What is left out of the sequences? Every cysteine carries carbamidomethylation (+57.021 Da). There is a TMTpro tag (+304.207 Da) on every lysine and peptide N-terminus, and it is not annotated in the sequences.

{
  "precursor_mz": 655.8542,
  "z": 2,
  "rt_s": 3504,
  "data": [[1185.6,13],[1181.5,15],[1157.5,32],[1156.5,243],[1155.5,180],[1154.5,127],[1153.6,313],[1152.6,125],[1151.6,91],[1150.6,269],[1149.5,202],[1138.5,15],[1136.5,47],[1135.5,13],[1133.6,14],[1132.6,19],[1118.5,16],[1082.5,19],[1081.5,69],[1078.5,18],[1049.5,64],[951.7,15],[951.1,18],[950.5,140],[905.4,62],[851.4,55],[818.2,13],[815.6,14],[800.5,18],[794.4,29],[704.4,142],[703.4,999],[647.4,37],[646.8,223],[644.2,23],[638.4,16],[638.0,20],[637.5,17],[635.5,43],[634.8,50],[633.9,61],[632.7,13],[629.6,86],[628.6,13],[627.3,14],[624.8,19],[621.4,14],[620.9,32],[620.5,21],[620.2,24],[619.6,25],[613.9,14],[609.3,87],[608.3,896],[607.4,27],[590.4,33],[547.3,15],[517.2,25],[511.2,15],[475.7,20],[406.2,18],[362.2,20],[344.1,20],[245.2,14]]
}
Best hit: TSDWGVVSR
Match probability: 99%
Chemical formula: C51[13C]7H92N14[15N]2O18
Monoisotopic mass: 1309.6951 Da
Precursor error: -1.0 ppm
Cleavages seen: 7 of 8
From protein: Phosphodiester glycosidase domain-containing protein (KY5_0768, A0A291Q2S0)
Location: 217-225
Taxon: Streptomyces formicae
Termini: one end was not made by the enzyme
Marked peaks:
517.2 → y5
703.4 → y6
905.4 → y8
608.3 → b3
794.4 → b4
851.4 → b5
950.5 → b6
1049.5 → b7
1136.5 → b8
590.4 → b3-H2O
646.8 → prec-H2O^2+
609.3 → b3 M+1
704.4 → y6 M+1

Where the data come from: Taxon: Streptomyces formicae. Sample conditions: material: whole-cell biomass; medium: SFM agar; time: 5 days growth. Enzyme: trypsin. The measurements used Orbitrap Eclipse as the mass spectrometer and CID for fragmentation. The fragment scans are low resolution (about ±0.5 m/z).